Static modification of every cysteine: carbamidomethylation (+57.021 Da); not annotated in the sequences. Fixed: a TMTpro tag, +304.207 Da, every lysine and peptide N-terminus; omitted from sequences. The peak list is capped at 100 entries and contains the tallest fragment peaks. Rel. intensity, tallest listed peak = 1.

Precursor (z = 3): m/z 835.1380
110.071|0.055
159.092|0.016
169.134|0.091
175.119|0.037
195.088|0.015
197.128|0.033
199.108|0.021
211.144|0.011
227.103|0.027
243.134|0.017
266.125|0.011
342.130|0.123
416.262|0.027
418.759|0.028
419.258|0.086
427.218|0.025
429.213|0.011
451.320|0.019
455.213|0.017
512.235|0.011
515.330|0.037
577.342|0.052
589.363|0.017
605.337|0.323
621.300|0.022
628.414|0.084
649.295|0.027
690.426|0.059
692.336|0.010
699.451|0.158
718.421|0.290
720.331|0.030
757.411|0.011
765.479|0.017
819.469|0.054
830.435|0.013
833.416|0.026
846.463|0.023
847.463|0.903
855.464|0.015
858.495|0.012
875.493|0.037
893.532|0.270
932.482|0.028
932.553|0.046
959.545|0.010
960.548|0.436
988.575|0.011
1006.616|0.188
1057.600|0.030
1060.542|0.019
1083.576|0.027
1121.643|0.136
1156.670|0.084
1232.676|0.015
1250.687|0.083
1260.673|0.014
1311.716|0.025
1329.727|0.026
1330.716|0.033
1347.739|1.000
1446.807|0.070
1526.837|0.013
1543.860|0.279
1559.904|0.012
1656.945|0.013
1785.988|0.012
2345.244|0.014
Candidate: NWIEIPVPEDIGHALVQIR
Probability correct: 99%
Lower-ranked matches: none
Formula: C109[13C]7H184N28[15N]2O31 | Calculated monoisotopic mass: 2502.3919 Da | Mass error: +0.1 ppm | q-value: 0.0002 | Protein match: Contactin-2 (Cntn2, P22063) | Residues: 969-987
Peak identities:
110.07 immonium H
159.09 immonium W
169.13 PV-CO internal
175.12 y1
195.09 GH internal
197.13 PV internal
199.11 PE-CO internal
211.14 IP internal
227.10 PE internal
243.13 IE internal
266.13 GHA internal
342.13 PED internal
416.26 y3
418.76 y7^2
419.26 b1
429.21 WIE internal
455.21 PEDI internal
512.24 PEDIG internal
515.33 y4
577.34 a2
605.34 b2
628.41 y5
649.30 PEDIGH internal
690.43 a3
699.45 y6
718.42 b3
819.47 a4
830.44 b4-NH3
847.46 b4
893.53 y8
932.55 a5
960.55 b5
1006.62 y9
1057.60 b6
1121.64 y10
1156.67 b7
1232.68 y11-H2O
1250.69 y11
1329.73 y12-H2O
1330.72 y12-NH3
1347.74 y12
1446.81 y13
1526.84 y14-NH3
1543.86 y14
1656.95 y15
1785.99 y16

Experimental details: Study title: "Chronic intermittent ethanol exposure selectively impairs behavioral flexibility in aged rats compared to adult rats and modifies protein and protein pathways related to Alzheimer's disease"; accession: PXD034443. This sample is of Rattus norvegicus origin. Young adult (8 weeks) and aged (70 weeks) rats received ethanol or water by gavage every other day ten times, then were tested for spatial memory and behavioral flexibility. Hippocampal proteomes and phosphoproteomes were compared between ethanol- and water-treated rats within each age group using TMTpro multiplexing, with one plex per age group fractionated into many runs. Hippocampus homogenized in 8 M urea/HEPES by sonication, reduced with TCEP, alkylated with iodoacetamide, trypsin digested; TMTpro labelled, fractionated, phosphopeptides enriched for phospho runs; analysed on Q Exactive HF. The sample: material: hippocampus; time: aged (70 weeks old at start); tmt mix: ethanol gavage and water gavage rats; fraction: 8. Protease used: trypsin. Instrument = Q Exactive HF.